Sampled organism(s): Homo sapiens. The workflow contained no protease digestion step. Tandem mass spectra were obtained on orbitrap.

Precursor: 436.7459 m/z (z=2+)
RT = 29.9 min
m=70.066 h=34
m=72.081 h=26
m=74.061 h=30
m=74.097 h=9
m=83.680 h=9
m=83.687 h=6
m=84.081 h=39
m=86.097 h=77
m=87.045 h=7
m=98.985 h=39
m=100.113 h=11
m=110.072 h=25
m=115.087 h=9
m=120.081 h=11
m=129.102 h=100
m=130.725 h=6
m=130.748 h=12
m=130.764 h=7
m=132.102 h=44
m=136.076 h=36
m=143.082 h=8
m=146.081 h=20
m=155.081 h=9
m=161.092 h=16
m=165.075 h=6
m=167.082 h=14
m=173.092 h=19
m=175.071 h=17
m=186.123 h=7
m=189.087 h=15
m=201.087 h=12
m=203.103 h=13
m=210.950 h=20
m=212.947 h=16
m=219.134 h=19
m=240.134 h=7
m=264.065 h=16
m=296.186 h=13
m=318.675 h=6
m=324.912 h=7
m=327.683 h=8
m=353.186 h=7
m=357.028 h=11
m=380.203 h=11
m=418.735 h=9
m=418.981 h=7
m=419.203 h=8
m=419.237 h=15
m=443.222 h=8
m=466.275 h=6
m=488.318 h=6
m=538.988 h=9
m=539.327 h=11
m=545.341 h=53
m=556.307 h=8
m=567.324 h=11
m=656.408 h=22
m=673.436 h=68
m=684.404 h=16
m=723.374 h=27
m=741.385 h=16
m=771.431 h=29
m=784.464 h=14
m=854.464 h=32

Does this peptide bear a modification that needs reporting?
No, none to report.

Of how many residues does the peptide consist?
Its length is 8 residues.

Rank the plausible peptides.
TSKLHSSL (confident, 99%)

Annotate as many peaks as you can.
L/I immonium (86.097), y1 (132.102), K-NH3 immonium (84.081), a1 (74.061), y7 (771.431), b7-H2O (723.374), H immonium (110.072), y2 (219.134), a2 (161.092), y6 (684.404), b7 (741.385), b2 (189.087), a5 (539.327), b5 (567.324), y5 (556.307), y4 (443.222), b6++ (327.683), SKLH internal (466.275), b6-H2O++ (318.675)

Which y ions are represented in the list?
y1, y2, y4, y5, y6 and y7.

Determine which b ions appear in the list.
b2, b5, b6 and b7.

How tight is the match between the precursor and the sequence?
The calculated m/z equals 436.7454; accordingly, the error equals +1.0 ppm.

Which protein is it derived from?
Very large A-kinase anchor protein (CRYBG3, Q68DQ2), residues 2226 to 2233.